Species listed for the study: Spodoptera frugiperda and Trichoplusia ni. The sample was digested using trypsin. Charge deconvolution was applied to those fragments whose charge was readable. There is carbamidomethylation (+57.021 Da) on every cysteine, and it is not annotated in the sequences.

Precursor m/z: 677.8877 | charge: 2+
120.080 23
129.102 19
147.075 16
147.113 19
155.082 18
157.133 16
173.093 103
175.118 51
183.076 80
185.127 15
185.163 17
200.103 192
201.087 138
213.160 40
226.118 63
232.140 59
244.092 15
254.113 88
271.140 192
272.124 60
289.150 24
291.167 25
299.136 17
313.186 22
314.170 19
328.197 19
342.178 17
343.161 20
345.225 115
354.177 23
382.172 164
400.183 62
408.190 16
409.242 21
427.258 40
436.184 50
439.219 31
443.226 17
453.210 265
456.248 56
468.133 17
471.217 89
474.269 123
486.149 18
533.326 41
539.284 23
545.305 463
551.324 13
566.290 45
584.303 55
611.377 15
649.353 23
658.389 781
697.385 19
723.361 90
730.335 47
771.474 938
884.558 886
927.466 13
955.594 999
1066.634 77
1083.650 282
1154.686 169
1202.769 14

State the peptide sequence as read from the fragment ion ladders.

The neutral mass calculated from the precursor m/z 677.8877 and charge 2+ is 1353.761 Da.

y-ion series, C-terminus onward, starting at 19.018 (water plus a proton):
y1 175.118: +156.100 = R
y2 232.140: +57.022 = G
y3 345.225: +113.085 = L/I
y4 474.269: +129.044 = E
y5 545.305: +71.036 = A
y6 658.389: +113.084 = L/I
y7 771.474: +113.085 = L/I
y8 884.558: +113.084 = L/I
y9 955.594: +71.036 = A
y10 1083.650: +128.056 = Q
y11 1154.686: +71.036 = A
What remains between the final y ion and the whole peptide (MH+)? 200.08 = a gap (could be A + E, in either order)

b ions read from the N-terminal end; the starting point is a proton (1.007):
b2 201.087: +200.080 = a gap (could be A + E, in either order)
b3 272.124: +71.037 = A
b4 400.183: +128.059 = Q
b5 471.217: +71.034 = A
b6 584.303: +113.086 = L/I
b7 697.385: +113.082 = L/I

Together the steps give {200.080}AQALLLAELGR, with each open stretch written as its mass. Each L may be isoleucine.

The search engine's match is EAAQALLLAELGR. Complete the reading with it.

200.080 = EA (calculated 200.080)
Total: 1353.762 Da calculated, 1353.761 Da from the precursor.

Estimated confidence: 99%
Assignments:
| m/z | ion |
|---|---|
| 157.133 | int(AL-CO) |
| 173.093 | a2 |
| 175.118 | y1 |
| 183.076 | b2-H2O |
| 185.127 | int(AL) |
| 200.103 | int(AQ) |
| 201.087 | b2 |
| 232.140 | y2 |
| 254.113 | b3-H2O |
| 271.140 | int(AAQ) |
| 272.124 | b3 |
| 313.186 | int(QAL) |
| 314.170 | int(LAE) |
| 328.197 | y3-NH3 |
| 342.178 | int(AAQA) |
| 345.225 | y3 |
| 382.172 | b4-H2O |
| 400.183 | b4 |
| 427.258 | int(LLAE) |
| 443.226 | a5 |
| 453.210 | b5-H2O |
| 471.217 | b5 |
| 474.269 | y4 |
| 533.326 | y10-H2O++ |
| 545.305 | y5 |
| 566.290 | b6-H2O |
| 584.303 | b6 |
| 658.389 | y6 |
| 697.385 | b7 |
| 771.474 | y7 |
| 884.558 | y8 |
| 955.594 | y9 |
| 1066.634 | y10-NH3 |
| 1083.650 | y10 |
| 1154.686 | y11 |